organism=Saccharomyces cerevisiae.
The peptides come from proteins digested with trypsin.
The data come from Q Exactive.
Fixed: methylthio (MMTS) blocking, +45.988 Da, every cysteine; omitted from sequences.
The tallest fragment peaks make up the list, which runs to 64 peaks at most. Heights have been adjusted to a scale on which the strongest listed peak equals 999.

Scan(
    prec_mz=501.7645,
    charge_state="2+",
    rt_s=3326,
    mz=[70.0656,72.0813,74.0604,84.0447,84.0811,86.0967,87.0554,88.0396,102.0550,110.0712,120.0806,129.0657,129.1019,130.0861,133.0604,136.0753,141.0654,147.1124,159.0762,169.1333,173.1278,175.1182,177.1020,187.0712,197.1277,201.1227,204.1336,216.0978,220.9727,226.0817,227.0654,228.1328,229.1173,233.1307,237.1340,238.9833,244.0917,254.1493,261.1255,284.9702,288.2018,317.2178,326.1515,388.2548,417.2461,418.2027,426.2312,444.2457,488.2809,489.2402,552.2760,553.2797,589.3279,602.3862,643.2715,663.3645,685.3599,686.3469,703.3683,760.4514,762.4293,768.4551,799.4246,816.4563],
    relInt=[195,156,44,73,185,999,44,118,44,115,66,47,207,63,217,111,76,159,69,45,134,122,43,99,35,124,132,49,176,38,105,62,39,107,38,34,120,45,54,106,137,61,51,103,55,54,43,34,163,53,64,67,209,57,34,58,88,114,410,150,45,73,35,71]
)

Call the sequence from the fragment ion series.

A neutral mass of 1001.514 Da follows from the precursor at m/z 501.7645 with charge 2+.

y series, C-terminal residue first, counted from water plus a proton (19.018):
y1 175.1182: +156.1004 = R
y2 288.2018: +113.0836 = L/I
y3 417.2461: +129.0443 = E
y4 488.2809: +71.0348 = A
y5 589.3279: +101.0470 = T
y6 703.3683: +114.0404 = N
y7 816.4563: +113.0880 = L/I
From the last y ion to the whole peptide (MH+): 186.07 = a mass that would fit W, or A + D, or E + G

Combined: <gap 186.07>LNTAELR. These steps give only the mass of each gap. I and L are not distinguished.

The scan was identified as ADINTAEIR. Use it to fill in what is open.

186.07 Da is AD, whose residues add up to 186.064.
The peptide's calculated mass is 1001.514 Da.

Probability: 0.99
Explained peaks:
* 175.12 = y1
* 288.20 = y2
* 417.25 = y3
* 488.28 = y4
* 589.33 = y5
* 703.37 = y6
* 816.46 = y7
* 187.07 = b2
* 685.36 = y6-18
* 686.35 = y6-17
* 799.42 = y7-17
* 159.08 = a2
* 74.06 = imm T
* 84.04 = imm E-18
* 86.10 = imm L/I
* 87.06 = imm N
* 88.04 = imm D
* 102.06 = imm E
Further peaks fit a co-eluting peptide: DQGTTIAIGK, charge 2, m/z 502.27; its peaks: y1 147.11, y2 204.13, b2 244.09, y3 317.22, y4 388.25, y6 602.39, y8 760.45